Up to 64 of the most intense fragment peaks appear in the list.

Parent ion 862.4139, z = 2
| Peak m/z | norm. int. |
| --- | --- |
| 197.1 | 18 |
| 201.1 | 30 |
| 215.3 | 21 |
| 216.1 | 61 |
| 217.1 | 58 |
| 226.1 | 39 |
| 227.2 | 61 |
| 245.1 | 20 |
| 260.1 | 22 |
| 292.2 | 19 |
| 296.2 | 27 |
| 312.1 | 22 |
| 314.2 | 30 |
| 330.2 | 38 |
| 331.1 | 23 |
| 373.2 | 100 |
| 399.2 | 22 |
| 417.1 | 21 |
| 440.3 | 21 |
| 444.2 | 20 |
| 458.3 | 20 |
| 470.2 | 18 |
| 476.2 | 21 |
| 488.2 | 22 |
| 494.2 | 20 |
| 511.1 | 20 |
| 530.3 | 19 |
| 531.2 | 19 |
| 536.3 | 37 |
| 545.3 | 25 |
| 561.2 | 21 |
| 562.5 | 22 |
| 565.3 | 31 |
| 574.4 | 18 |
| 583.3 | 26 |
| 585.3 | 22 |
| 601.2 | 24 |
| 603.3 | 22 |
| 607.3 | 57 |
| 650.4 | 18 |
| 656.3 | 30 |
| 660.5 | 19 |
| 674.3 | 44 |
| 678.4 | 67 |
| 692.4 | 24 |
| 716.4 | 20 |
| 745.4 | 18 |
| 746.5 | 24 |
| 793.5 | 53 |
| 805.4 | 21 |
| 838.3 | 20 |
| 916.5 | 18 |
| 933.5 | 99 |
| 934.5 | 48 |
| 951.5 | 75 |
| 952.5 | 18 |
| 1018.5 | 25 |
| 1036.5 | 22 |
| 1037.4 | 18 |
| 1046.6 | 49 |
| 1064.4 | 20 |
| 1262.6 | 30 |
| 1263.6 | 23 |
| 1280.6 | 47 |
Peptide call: LMQYAADGTITDISQP (prob. 99%)
Modified residues: none
Molecular formula: C74H118N18O27S
Theoretical neutral mass: 1722.8135 Da
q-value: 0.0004
Residues the ladder does not order: L1-M2, G8-T9, T11-D12, I13-P16
Fragment annotation:
- 444.2: y4
- 1046.6: y10
- 245.1: b2
- 373.2: b3
- 536.3: b4
- 607.3: b5
- 678.4: b6
- 793.5: b7
- 951.5: b9
- 1064.4: b10
- 1280.6: b12
- 226.1: y2-H2O
- 314.2: y3-NH3
- 227.2: b2-H2O
- 933.5: b9-H2O
- 1262.6: b12-H2O
- 650.4: a6
- 660.5: y6 or b6-H2O
- 934.5: b9-H2O M+1
- 952.5: b9 M+1

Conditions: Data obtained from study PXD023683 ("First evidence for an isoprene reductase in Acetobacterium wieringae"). Recorded for this sample: organism: enrichment culture (Acetobacterium wieringae and Comamonas sp.); material: cells; medium: H2/bicarbonate minimal medium; treatment: no isoprene; time: 10 days. Digestion was done with trypsin. The instrument in this experiment was Orbitrap Fusion Lumos; ions were fragmented by HCD. Fragment m/z values are accurate only to about 0.5.